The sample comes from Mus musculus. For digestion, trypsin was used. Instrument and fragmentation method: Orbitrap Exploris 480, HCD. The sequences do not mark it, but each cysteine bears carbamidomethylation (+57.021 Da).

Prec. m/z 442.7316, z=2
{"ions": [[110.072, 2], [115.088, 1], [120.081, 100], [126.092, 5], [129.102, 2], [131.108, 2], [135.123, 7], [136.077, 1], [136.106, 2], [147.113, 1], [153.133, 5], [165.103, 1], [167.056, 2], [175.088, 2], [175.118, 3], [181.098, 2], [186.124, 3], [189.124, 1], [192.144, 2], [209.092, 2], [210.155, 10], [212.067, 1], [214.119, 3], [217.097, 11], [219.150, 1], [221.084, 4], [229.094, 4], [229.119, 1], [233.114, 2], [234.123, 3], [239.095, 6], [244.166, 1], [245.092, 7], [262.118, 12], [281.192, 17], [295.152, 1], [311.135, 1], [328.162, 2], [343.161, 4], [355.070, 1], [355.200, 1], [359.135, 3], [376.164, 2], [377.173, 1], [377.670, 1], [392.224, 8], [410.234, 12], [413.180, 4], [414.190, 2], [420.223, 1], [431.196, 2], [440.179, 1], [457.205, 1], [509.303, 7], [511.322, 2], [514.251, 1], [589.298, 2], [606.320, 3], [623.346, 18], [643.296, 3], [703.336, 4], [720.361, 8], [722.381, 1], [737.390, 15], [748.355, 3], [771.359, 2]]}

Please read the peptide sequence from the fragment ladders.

Charge 2+ and m/z 442.7316 put the neutral mass of the precursor at 883.449 Da.

The y-ion series, read from the C-terminus, with a start of 19.018 (water plus a proton):
y1 153.133: +134.115 = K(+6.02)
y2 210.155: +57.022 = G
y3 281.192: +71.037 = A
y4 410.234: +129.042 = E
y5 509.303: +99.069 = V
y6 623.346: +114.043 = N
y7 737.390: +114.044 = N
From the last y ion up to MH+: 147.07 = F

Start at 1.007 (a proton) and follow the b series from the N-terminus:
b2 262.118: +261.111 = a gap, perhaps F + N
b3 376.164: +114.046 = N

Sequence matched: FNNVEAGK(+6) (theoretical mass 883.450 Da).

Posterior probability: 99%
Identified fragments: 120.081 (imm(F)); 135.123 (y1-18); 136.106 (y1-17); 153.133 (y1); 186.124 (internal NV-28); 192.144 (y2-18); 210.155 (y2); 214.119 (internal NV); 229.094 (internal NN); 229.119 (internal VE); 234.123 (a2); 245.092 (b2-17); 262.118 (b2); 281.192 (y3); 328.162 (internal NNV); 343.161 (internal NVE); 359.135 (b3-17); 376.164 (b3); 392.224 (y4-18); 410.234 (y4); 457.205 (internal NNVE); 509.303 (y5); 606.320 (y6-17); 623.346 (y6); 720.361 (y7-17); 737.390 (y7)